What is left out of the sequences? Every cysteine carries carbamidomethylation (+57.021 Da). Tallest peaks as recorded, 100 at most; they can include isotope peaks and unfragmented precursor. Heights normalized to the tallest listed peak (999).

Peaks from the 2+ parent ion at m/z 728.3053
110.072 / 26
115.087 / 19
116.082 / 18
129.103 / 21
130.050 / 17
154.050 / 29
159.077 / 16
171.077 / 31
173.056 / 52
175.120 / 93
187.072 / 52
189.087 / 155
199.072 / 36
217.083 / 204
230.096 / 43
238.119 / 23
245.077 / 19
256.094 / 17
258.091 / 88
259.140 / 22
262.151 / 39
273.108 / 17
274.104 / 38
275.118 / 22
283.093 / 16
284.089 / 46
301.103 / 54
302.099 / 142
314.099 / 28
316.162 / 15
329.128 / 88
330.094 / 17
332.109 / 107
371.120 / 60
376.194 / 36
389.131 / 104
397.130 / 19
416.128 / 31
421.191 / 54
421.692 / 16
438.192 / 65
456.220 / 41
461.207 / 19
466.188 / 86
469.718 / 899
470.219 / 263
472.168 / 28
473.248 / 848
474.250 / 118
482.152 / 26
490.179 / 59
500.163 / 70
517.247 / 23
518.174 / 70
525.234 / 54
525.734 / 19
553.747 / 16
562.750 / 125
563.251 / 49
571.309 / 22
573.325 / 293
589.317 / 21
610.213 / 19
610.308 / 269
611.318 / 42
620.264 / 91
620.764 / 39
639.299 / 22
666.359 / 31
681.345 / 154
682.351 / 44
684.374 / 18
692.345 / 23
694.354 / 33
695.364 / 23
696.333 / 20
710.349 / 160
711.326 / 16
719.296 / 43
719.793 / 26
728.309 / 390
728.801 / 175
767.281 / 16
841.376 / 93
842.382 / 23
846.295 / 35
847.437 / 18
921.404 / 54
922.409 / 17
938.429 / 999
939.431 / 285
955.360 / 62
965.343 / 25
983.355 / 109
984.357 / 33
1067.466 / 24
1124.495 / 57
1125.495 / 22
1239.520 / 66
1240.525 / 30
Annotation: 175.120 [y1 +R] | 262.151 [y2 +S] | 376.194 [y3 +N] | 473.248 [y4 +P] | 610.308 [y5 +H] | 681.345 [y6 +A] | 841.376 [y7 +C] | 421.191 [y7++] | 938.429 [y8 +P] | 469.718 [y8++] | 1067.466 [y9 +E] | 1124.495 [y10 +G] | 562.750 [y10++] | 1239.520 [y11 +D] | 620.264 [y11++] | 217.083 [b2 +SE] | 332.109 [b3 +D] | 389.131 [b4 +G] | 518.174 [b5 +E] | 846.295 [b8 +PCA] | 983.355 [b9 +H] | 456.220 [y4-NH3] | 921.404 [y8-NH3] | 461.207 [y8-NH3++] | 525.234 [y9-H2O++] | 553.747 [y10-H2O++] | 199.072 [b2-H2O] | 314.099 [b3-H2O] | 371.120 [b4-H2O] | 500.163 [b5-H2O] | 965.343 [b9-H2O] | 189.087 [a2] | 490.179 [a5] | 955.360 [a9] | 719.296 [p-H2O++] | 159.077 [int GE-CO] | 173.056 [int DG] | 187.072 [int GE] | 230.096 [int PC-CO] | 245.077 [int ED] | 258.091 [int PC] | 284.089 [int EDG-H2O] | 302.099 [int EDG] | 329.128 [int PCA] | 466.188 [int PCAH] | 110.072 [H immonium] | 421.692 [y7++ M+1] | 470.219 [y8++ M+1] | 474.250 [y4 M+1] | 525.734 [y9-H2O++ M+1] | 563.251 [y10++ M+1] | 620.764 [y11++ M+1] | 682.351 [y6 M+1] | 719.793 [p-H2O++ M+1] | 842.382 [y7 M+1] | 922.409 [y8-NH3 M+1] | 939.431 [y8 M+1] | 984.357 [b9 M+1] | 1125.495 [y10 M+1] | 1240.525 [y11 M+1]
Best candidate: SEDGEPCAHPNSR
Estimated confidence: very high, 99%
Theoretical neutral mass: 1454.5845 Da
Precursor error: +8.0 ppm
Cleavages seen: 11 of 12
Source protein: Phosphoenolpyruvate carboxykinase, cytosolic [GTP] (PCK1, P35558)
Location: 393-405
Taxon: Homo sapiens
Specificity: one end was not made by the enzyme
Residues the ladder does not order: S1-E2

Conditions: Origin (species): Homo sapiens. The digest was prepared with trypsin. Acquisition: HCD on Q Exactive.